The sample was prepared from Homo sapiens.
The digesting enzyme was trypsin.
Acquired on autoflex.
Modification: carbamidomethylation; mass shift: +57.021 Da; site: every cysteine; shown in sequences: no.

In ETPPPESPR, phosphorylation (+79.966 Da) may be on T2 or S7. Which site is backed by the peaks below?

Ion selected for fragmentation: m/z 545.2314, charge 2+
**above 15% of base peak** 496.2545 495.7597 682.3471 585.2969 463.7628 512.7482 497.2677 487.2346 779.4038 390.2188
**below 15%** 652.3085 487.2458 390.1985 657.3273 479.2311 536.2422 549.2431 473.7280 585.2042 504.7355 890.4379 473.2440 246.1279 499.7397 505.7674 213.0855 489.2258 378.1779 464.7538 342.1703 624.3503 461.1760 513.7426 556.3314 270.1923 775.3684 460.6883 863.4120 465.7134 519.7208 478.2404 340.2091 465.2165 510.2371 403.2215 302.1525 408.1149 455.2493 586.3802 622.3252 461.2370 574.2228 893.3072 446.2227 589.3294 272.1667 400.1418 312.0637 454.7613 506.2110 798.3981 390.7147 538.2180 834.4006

Supporting ion data: y5 at 585.2969, y6 at 682.3471 and y7 at 779.4038. Fit: T2, not S7. The residue carrying it is T2: ET[Phospho]PPPESPR.

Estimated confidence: 0.95
Matched peaks: y6 (682.3471); y5 (585.2969); y7 (779.4038); y7(2+) (390.1985); b2-98 (213.0855); y3-17 (342.1703); b3 (408.1149); y2 (272.1667)